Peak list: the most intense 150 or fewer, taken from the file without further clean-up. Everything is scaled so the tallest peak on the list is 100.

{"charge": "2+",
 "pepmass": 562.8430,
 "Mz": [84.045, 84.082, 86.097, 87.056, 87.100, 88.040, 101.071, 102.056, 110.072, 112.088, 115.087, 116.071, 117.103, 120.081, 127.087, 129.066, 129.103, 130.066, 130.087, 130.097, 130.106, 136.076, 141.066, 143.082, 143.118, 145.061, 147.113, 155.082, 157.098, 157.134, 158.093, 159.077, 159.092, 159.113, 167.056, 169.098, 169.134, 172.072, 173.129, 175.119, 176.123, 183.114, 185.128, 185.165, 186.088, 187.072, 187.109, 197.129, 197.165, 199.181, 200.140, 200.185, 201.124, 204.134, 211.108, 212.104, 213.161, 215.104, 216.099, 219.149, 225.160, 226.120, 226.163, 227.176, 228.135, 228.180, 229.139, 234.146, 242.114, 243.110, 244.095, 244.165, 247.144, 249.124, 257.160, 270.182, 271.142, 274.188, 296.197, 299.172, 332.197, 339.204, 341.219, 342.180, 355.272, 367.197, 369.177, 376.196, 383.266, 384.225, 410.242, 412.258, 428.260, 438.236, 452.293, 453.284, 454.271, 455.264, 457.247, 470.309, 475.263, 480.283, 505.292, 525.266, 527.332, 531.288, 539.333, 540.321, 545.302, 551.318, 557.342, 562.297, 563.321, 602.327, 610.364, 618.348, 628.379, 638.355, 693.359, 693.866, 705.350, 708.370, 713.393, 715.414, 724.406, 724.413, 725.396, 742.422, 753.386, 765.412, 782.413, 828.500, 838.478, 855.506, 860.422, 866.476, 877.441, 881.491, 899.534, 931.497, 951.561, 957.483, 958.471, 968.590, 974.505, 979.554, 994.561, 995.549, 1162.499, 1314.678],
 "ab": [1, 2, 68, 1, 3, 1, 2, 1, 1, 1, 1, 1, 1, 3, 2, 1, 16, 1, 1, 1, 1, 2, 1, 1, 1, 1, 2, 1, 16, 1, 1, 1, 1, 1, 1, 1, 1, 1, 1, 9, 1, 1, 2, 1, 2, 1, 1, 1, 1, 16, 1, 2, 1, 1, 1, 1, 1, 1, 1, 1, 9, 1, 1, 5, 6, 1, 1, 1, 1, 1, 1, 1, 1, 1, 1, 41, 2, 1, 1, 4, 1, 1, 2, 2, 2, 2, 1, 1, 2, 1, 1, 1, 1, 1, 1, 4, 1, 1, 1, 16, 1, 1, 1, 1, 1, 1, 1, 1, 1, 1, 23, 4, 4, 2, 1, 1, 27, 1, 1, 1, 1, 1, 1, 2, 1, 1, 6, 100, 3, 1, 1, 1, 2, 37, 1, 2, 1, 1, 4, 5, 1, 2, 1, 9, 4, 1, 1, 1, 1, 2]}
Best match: GVLINASPVVR [very high]
Modifications: none
Chemical formula: C50H89N15O14
Calculated monoisotopic mass: 1123.6713 Da
Precursor mass error: +0.1 ppm
Cleavages seen: 8 of 10
Order taken from the database: G1-V2, P8-V9
Assigned peaks: y7 (742.422) | immonium L/I (86.097) | b3 (270.182) | y8 (855.506) | y6 (628.379) | y5 (557.342) | y4 (470.309) | b2 (157.098) | internal LI-CO (199.181) | a2 (129.103) | y1 (175.119) | y9 (968.590) | internal IN (228.135) | y7-NH3 (725.396) | internal LI (227.176) | internal INA (299.172) | y4-NH3 (453.284) | immonium L/I isotope (87.100) | internal LIN (341.219) | y8-NH3 (838.478) | a4 (355.272) | b4 (383.266) | internal LI-CO isotope (200.185) | internal NA (186.088) | b5-NH3 (480.283) | y7-H2O (724.413) | y2-NH3 (257.160) | internal IN-CO (200.140) | internal VL-CO (185.165) | internal PVV (296.197) | internal PV (197.129) | y2 (274.188) | internal AS (159.077) | immonium N (87.056) | y5-NH3 (540.321) | y1-NH3 (158.093) | internal VL (213.161) | internal LI isotope (228.180) | internal LINA (412.258) | y8++ (428.260) | y6-H2O (610.364) | y9-NH3 (951.561) | y1 isotope (176.123) | internal AS-H2O (141.066) | internal PV-CO (169.134) | b6-NH3 (551.318) | immonium R-NH3 (112.088) | internal IN isotope (229.139) | y5-H2O (539.333) | b7-NH3 (638.355)

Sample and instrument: The sample material stems from Enterobacter cloacae. Recorded for this sample: strain: ATCC 23355; material: cell lysate; extract: streptavidin enrichment of click-labelled proteins. Proteins were cut into peptides with trypsin. Spectra from Q Exactive Plus. Fragments with a clear isotope pattern were recalculated as singly charged ions.